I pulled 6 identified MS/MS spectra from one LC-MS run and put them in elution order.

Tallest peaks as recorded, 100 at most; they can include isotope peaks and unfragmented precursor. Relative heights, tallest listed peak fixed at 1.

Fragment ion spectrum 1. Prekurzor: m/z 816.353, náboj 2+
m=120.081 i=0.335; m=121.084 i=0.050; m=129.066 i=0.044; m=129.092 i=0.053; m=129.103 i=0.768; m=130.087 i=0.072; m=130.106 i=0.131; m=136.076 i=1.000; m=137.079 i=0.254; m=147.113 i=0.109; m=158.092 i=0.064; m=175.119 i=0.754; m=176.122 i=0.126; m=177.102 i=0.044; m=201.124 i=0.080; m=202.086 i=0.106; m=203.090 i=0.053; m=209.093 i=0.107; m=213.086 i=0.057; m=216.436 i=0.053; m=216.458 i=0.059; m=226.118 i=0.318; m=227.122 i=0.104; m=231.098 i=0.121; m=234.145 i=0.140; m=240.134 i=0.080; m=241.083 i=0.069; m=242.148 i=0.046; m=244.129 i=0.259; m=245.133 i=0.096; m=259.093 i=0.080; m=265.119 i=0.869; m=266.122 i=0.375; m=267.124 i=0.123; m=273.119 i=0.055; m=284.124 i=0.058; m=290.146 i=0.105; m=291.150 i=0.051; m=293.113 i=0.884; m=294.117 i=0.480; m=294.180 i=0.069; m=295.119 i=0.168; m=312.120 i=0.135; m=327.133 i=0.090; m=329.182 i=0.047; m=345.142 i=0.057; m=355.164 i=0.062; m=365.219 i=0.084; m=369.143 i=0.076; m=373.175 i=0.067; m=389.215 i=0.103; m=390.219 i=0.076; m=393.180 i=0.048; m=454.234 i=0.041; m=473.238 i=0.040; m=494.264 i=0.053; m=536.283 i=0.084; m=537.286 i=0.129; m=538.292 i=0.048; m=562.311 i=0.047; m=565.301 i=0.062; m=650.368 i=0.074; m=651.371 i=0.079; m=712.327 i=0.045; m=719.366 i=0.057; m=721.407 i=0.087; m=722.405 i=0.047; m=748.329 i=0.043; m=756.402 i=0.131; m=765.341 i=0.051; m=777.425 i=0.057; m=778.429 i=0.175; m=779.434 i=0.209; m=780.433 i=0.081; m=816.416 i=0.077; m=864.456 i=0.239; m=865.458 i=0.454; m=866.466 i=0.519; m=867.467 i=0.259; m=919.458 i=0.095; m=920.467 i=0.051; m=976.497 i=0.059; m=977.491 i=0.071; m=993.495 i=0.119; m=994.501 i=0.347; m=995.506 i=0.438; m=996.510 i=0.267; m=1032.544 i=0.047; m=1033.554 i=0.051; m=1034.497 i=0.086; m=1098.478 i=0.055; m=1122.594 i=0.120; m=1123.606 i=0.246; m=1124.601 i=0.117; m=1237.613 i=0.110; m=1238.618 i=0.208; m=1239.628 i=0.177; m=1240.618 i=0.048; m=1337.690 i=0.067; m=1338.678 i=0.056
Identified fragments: y1 +K at 147.113, y2 +F at 294.180, y3 +A at 365.219, y4 +E at 494.264, y5 +A at 565.301, y6 +M(+15.99) at 712.327, y10 at 1098.478, b2 +EE at 259.093, y1-H2O at 129.103, y1-NH3 at 130.087, y10-CH4SO at 1034.497, b2-H2O at 241.083, b3-H2O at 312.120, b4-H2O at 369.143, a2 at 231.098, imm. F at 120.081, imm. F+i at 121.084, y1-H2O+i at 130.106
Top candidate: EEAGFSNNAM(+15.99)AEAFK (probable)
Calculated mass: 1630.6933 Da
Matched intensity: 15%

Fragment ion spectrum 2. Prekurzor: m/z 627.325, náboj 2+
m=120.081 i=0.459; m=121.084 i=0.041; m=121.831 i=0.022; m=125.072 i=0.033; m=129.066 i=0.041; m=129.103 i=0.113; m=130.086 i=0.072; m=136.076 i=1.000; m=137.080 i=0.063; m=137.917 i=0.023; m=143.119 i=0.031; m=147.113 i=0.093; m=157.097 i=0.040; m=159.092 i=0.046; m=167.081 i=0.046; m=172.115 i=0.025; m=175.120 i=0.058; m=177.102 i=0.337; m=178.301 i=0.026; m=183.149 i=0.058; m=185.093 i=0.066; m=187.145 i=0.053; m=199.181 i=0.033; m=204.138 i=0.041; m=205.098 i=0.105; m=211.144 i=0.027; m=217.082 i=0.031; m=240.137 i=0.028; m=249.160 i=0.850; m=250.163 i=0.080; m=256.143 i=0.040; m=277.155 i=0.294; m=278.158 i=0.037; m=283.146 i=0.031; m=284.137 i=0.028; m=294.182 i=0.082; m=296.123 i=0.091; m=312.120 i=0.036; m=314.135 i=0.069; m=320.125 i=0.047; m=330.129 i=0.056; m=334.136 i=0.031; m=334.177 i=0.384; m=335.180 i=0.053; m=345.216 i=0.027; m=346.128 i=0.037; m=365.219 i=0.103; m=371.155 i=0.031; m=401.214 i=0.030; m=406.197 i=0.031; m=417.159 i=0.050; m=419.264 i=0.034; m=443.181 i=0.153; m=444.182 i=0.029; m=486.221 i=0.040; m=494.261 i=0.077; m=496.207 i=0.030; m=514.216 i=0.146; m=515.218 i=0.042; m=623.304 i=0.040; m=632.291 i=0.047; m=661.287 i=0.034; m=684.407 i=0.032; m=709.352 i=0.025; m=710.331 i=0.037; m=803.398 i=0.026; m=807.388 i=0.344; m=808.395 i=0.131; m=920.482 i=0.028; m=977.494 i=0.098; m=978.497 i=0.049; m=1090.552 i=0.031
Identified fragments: y1 +K at 147.113, y2 +F at 294.182, y3 +A at 365.219, y4 +E at 494.261, y5 +E at 623.304, y6 +S at 710.331, y7 +P at 807.388, y9 +GL at 977.494, b2 +YI at 277.155, b3 +G at 334.177, y1-H2O at 129.103, y1-NH3 at 130.086, a2 at 249.160, int(PS-CO) at 157.097, int(PS-H2O) at 167.081, int(LP-CO) at 183.149, int(PS) at 185.093, int(LP) at 211.144, int(SE) at 217.082, int(PSE-H2O) at 296.123, int(EEA-H2O) at 312.120, int(PSE) at 314.135, int(EEA) at 330.129, int(SEEA) at 417.159, int(PSEEA) at 514.216, int(PSEEAF) at 661.287, imm. F at 120.081, imm. Y at 136.076, imm. F+i at 121.084, imm. Y+i at 137.080, a2+i at 250.163, b2+i at 278.158, b3+i at 335.180, int(PSEEA)+i at 515.218, y7+i at 808.395, y9+i at 978.497
Top candidate: YIGLPSEEAFK (confident)
Calculated mass: 1252.6340 Da
Matched intensity: 76%

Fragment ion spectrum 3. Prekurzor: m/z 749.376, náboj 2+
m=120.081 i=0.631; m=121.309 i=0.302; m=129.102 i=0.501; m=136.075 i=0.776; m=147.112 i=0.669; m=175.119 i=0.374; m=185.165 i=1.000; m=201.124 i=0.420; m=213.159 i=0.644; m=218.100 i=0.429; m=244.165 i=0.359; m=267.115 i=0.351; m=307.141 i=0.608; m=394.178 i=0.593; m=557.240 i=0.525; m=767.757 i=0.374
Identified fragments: y1 +K at 147.112, y2 +C(+57.02) at 307.141, y3 +S at 394.178, y4 +Y at 557.240, b2 +VL at 213.159, y1-H2O at 129.102, a2 at 185.165, imm. Y at 136.075
Top candidate: VLIC(+57.02)DNIIYSC(+57.02)K (probable)
Calculated mass: 1496.7367 Da
Matched intensity: 62%

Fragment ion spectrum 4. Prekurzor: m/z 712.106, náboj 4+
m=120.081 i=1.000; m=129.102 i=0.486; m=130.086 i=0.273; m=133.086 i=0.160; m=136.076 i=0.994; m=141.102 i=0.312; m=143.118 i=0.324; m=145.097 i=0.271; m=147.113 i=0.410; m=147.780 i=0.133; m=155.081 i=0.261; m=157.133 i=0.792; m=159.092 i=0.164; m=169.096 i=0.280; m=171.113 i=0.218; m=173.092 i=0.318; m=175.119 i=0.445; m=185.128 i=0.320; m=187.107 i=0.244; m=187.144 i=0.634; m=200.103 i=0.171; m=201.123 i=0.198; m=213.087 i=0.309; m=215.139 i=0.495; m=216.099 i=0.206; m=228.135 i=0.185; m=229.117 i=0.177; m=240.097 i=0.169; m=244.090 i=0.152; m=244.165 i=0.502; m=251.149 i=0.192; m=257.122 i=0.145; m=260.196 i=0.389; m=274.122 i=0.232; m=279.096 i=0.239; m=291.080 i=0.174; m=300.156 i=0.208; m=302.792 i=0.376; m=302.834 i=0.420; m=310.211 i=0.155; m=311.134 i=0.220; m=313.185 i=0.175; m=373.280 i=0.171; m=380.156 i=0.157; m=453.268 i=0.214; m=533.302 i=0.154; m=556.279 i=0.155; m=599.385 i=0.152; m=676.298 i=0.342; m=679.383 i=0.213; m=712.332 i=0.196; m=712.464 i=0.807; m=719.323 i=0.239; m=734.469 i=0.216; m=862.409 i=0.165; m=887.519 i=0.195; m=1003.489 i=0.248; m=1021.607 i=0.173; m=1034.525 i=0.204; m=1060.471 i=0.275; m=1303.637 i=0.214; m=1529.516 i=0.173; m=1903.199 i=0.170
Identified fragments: y1 +K at 147.113, y2 +P at 244.165, y7 at 862.409, y11 at 1303.637, b2 +IC(+57.02) at 274.122, b5 +HQH at 676.298, b8 +IVD at 1003.489, y1-H2O at 129.102, y1-NH3 at 130.086, int(QAI) at 313.185, imm. F at 120.081, imm. Y at 136.076
Top candidate: IC(+57.02)HQHIVDVQQAIPAC(+57.02)LNYHGFPK (probable)
Calculated mass: 2844.3952 Da
Matched intensity: 27%

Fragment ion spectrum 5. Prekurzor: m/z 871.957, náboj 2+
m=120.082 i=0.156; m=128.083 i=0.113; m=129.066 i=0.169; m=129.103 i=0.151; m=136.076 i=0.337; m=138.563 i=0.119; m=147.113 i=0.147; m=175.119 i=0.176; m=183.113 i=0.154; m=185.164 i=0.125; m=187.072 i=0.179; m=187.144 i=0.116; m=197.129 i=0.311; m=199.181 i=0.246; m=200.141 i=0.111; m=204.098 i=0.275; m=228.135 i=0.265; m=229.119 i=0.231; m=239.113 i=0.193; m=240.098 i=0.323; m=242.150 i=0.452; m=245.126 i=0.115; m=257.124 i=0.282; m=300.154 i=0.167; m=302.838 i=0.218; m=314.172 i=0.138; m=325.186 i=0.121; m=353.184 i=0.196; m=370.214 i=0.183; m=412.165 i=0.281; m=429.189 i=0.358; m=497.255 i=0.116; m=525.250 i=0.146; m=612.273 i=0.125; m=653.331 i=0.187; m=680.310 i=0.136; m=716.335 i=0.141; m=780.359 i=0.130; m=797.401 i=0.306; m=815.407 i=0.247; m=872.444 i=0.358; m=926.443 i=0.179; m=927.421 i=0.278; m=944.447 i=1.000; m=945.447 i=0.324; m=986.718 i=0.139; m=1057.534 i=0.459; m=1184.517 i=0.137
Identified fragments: y2 +NA at 204.098, b3 +QYH at 429.189, b6 +LSS at 716.335, b7 +V at 815.407, b8 +E at 944.447, b9 +I at 1057.534, y2-NH3 at 187.072, y3-NH3 at 300.154, b3-NH3 at 412.165, b4-NH3 at 525.250, b5-NH3 at 612.273, b7-H2O at 797.401, b8-H2O at 926.443, b8-NH3 at 927.421, int(LN-CO) at 200.141, int(LN) at 228.135, int(VE) at 229.119, int(IQ) at 242.150, int(QQ) at 257.124, imm. Y at 136.076, b8+i at 945.447
Top candidate: QYHLSSVEIQQILNA (probable)
Calculated mass: 1741.8999 Da
Matched intensity: 57%

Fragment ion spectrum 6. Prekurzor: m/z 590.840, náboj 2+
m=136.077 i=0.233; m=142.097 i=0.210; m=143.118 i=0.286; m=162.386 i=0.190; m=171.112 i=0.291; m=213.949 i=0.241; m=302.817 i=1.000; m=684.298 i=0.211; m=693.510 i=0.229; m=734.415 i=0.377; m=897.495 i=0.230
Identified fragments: y6 at 734.415, y7 +Y at 897.495, b2 +VA at 171.112, a2 at 143.118, imm. Y at 136.077
Top candidate: VALYGIEFLR (probable)
Calculated mass: 1179.6652 Da
Matched intensity: 41%

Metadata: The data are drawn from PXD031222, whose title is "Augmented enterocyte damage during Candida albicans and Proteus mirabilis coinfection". Organisms in this study: Candida albicans and Proteus mirabilis HI4320. The proteins were cleaved with trypsin. These spectra were measured on Q Exactive HF.